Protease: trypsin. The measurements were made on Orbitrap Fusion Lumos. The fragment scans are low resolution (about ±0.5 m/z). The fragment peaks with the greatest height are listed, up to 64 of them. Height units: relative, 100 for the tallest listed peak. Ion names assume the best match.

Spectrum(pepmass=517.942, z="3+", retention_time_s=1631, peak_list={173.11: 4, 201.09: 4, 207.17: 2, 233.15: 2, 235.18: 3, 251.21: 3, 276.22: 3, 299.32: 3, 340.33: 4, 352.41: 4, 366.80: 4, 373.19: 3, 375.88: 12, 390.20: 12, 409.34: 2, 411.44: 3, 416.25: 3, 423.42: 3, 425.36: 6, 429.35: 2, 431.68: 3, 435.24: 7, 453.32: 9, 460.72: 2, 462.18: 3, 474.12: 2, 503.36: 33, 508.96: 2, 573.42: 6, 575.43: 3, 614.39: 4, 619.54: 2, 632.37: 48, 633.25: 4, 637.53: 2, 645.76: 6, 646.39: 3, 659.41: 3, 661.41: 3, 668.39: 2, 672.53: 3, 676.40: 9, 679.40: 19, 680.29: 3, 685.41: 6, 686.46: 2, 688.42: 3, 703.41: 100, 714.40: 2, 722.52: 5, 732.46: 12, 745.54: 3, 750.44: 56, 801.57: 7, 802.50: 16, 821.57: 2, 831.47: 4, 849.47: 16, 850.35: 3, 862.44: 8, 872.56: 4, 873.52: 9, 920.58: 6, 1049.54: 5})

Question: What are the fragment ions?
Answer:
276.22,y2
390.20,y3
503.36,y4
632.37,y5
703.41,y6
802.50,y7
873.52,y8
251.21,b2
453.32,b4
679.40,b6
750.44,b7
375.88,b7^2
849.47,b8
920.58,b9
1049.54,b10
373.19,y3-17
614.39,y5-18
685.41,y6-18
233.15,b2-18
435.24,b4-18
661.41,b6-18
732.46,b7-18
831.47,b8-18
633.25,y5 iso1
680.29,b6 iso1
850.35,b8 iso1

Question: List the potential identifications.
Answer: LHTTPEAVAELNTR
Match confidence: 99%

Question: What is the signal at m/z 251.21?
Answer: The ion observed at m/z 251.21 is b2. It represents the first 2 residues (LH), charge 1+.

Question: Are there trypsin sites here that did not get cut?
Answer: It has none.

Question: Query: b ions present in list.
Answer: b2, b4, b6, b7, b8, b9 and b10.

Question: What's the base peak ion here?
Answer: The ion at m/z 703.41 is y6, corresponding to the last 6 residues (AELNTR), charge 1+.